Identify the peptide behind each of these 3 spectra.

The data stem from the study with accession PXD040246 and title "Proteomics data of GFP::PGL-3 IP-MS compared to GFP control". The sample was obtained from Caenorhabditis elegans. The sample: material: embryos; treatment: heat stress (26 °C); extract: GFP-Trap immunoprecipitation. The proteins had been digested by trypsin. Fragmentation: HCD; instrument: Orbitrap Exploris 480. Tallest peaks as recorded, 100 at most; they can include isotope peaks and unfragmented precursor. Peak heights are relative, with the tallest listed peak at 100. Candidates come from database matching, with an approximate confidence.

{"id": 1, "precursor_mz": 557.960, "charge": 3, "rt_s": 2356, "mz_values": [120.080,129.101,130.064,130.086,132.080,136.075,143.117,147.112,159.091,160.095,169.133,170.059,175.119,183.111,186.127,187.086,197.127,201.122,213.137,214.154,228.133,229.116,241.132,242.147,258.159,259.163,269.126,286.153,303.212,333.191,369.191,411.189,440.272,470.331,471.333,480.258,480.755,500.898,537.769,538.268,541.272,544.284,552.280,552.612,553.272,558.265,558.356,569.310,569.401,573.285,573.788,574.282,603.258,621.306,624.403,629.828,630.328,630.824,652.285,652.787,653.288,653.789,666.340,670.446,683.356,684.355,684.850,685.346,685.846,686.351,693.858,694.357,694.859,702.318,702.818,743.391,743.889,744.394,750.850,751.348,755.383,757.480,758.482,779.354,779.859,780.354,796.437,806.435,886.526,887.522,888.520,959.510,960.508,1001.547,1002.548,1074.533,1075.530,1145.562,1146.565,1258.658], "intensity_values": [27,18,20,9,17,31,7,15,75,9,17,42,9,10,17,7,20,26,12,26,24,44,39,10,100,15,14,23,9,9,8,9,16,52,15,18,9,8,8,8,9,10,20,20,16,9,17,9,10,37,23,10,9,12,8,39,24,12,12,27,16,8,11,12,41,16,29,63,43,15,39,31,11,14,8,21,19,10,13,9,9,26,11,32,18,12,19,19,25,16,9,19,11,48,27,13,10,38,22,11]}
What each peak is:
258.16: a2
159.09: immonium W
685.35: y11-NH3++
685.85: y11-NH3++ 13C
683.36: y5
629.83: y10++
693.86: y11++
1145.56: y9
573.29: y9++
136.08: immonium Y
694.36: y11++ 13C
684.85: y11-H2O++
228.13: internal VQ
630.33: y10++ 13C
573.79: y9++ 13C
286.15: b2
1146.57: y9 13C
743.39: y12++
552.28: precursor-NH3+++
552.61: precursor-NH3+++ 13C
743.89: y12++ 13C
796.44: y6
959.51: y7
129.10: y1-H2O
480.26: y7++
684.36: y5 13C
440.27: y3
259.16: a2 13C
686.35: y11-NH3++ 13C2
147.11: y1
1074.53: y8
630.82: y10++ 13C2
621.31: y10-NH3++
694.86: y11++ 13C2
666.34: y5-NH3
1258.66: y10
960.51: y7 13C
744.39: y12++ 13C2
1075.53: y8 13C
303.21: y2
130.09: y1-NH3
160.10: immonium W 13C
569.31: y4
538.27: y8++ 13C
537.77: y8++
Interpretation: WVQIADYINEHRK
Posterior probability: 0.99
Modified residues: none; Intensity explained: 53%

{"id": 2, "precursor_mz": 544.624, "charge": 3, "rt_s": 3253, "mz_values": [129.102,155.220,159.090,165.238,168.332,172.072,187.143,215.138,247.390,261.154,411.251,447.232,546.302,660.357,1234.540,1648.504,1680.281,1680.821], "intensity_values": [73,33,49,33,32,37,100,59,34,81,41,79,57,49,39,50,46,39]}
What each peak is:
187.14: a2
261.15: y2
447.23: y3
129.10: y1-H2O
215.14: b2
546.30: y4
159.09: immonium W
172.07: internal GN
Interpretation: LTTLLGNMQNVWNK
Posterior probability: 0.90
Modified residues: none; Intensity explained: 58%

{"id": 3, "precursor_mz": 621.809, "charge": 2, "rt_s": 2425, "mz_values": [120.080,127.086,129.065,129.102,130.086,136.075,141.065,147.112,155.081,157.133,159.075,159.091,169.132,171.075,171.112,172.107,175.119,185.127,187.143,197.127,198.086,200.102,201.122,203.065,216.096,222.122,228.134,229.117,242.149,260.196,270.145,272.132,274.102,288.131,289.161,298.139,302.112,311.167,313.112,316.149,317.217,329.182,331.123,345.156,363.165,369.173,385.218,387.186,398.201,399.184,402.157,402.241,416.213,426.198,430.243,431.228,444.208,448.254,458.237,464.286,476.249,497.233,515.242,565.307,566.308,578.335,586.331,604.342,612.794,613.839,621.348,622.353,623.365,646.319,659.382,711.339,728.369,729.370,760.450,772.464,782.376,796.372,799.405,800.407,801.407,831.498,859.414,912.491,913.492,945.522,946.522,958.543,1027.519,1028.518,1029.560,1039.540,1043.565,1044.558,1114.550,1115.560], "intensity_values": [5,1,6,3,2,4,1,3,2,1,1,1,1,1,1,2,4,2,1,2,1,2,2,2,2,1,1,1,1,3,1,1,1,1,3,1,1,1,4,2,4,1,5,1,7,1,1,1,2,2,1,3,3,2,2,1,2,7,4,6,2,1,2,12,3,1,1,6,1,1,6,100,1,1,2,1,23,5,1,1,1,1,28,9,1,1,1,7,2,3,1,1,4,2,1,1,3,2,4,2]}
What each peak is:
799.41: y6
728.37: y5
565.31: y4
800.41: y6 13C
912.49: y7
129.07: b2
729.37: y5 13C
331.12: b4
1027.52: y8
1114.55: y9
313.11: b4-H2O
175.12: y1
136.08: immonium Y
566.31: y4 13C
416.21: a5
289.16: y2
402.24: y3
185.13: internal LA
216.10: b3
913.49: y7 13C
316.15: internal SDL
201.12: internal DL-CO
1028.52: y8 13C
203.07: internal SD
1115.56: y9 13C
426.20: b5-H2O
515.24: b6
444.21: b5
272.13: y2-NH3
157.13: internal LA-CO
159.08: internal AS
229.12: internal DL
387.19: internal ASDL
711.34: y5-NH3
141.07: internal AS-H2O
228.13: internal LN
198.09: b3-H2O
385.22: y3-NH3
274.10: internal ASD
801.41: y6 13C2
298.14: internal SDL-H2O
497.23: b6-H2O
782.38: y6-NH3
612.79: precursor-H2O++
Interpretation: GASDLAYYLNR
Posterior probability: 0.99
Modified residues: none; Intensity explained: 44%